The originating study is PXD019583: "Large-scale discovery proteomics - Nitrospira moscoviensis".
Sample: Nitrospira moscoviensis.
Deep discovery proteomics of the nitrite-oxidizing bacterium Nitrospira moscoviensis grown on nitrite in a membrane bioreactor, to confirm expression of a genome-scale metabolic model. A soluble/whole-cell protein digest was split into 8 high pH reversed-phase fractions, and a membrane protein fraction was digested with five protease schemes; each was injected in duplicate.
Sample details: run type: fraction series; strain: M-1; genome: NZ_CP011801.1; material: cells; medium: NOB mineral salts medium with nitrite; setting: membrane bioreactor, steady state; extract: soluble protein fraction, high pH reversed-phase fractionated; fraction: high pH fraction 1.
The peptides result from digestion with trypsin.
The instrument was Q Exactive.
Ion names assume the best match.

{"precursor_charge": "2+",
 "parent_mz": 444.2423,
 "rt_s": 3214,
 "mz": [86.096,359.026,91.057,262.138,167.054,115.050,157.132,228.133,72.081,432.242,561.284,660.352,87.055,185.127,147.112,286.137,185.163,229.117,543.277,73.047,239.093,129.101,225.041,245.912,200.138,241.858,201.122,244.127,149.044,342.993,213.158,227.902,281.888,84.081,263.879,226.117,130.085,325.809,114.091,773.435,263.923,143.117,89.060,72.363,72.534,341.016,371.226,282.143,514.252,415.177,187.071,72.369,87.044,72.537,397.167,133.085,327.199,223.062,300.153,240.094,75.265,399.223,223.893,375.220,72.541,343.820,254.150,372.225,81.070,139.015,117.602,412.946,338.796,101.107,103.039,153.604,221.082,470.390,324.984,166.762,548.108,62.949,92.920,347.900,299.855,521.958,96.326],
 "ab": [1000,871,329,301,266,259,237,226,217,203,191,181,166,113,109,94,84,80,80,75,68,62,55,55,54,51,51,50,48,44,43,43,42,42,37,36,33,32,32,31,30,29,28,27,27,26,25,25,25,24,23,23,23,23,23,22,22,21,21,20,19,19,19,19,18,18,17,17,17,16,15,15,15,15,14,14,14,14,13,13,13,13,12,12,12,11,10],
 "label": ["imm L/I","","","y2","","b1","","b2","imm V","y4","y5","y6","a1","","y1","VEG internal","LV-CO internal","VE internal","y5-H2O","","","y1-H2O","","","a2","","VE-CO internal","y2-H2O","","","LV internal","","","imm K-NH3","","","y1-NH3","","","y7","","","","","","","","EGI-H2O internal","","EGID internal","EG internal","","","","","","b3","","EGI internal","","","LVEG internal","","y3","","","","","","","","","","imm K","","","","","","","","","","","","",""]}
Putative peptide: [Carbamyl]-ALVEGIDK
Posterior probability: 90%
Competing matches: none in contention
Elemental formula: C38H66N10O14 | Calculated monoisotopic mass: 886.4760 Da | Precursor error: -6.7 ppm | Bond coverage: 7 of 7 | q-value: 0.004 | Residues the ladder does not order: none